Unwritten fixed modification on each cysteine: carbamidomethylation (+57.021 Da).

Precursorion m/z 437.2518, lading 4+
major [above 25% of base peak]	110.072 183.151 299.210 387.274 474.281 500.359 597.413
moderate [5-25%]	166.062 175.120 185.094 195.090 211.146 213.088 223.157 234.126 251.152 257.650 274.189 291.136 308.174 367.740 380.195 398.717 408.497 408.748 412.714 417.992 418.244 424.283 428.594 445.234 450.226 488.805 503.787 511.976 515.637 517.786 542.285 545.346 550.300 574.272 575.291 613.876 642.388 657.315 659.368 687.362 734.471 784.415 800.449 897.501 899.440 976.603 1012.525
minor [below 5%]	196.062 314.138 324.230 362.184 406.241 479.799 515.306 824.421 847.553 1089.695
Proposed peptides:
1. DPIHGHIELHPLLVR (0.99)
Modifications: none | Theoretical neutral mass: 1744.9737 Da | Precursor mass error: +2.5 ppm | Intensity explained: 81% | Bond coverage: 14 of 14 | Neutral mass: 1744.978 Da | Order not shown by the fragments: none
Matched peaks: [(110.072, "imm H"), (175.120, "y(1)"), (183.151, "internal PI-CO"), (185.094, "a(2)"), (195.090, "internal HG"), (211.146, "internal PI"), (213.088, "b(2)"), (223.157, "internal IH-CO"), (251.152, "internal IH"), (274.189, "y(2)"), (299.210, "y(5) 2+"), (308.174, "internal IHG"), (324.230, "internal PLL"), (362.184, "internal HIE-H2O"), (367.740, "y(6) 2+"), (380.195, "internal HIE"), (387.274, "y(3)"), (408.497, "y(14) 4+"), (408.748, "y(14) 4+ isotope"), (424.283, "y(7) 2+"), (428.594, "y(11) 3+"), (445.234, "internal IHGH"), (450.226, "b(8) 2+"), (474.281, "y(12) 3+"), (479.799, "y(8)-H2O 2+"), (488.805, "y(8) 2+"), (500.359, "y(4)"), (511.976, "y(13) 3+"), (542.285, "internal PIHGH"), (545.346, "y(9) 2+"), (597.413, "y(5)"), (613.876, "y(10) 2+"), (642.388, "y(11) 2+"), (657.315, "b(6)"), (734.471, "y(6)"), (847.553, "y(7)"), (899.440, "b(8)"), (976.603, "y(8)"), (1012.525, "b(9)"), (1089.695, "y(9)")]

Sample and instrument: Taxonomy: Homo sapiens. Fragmentation technique: HCD.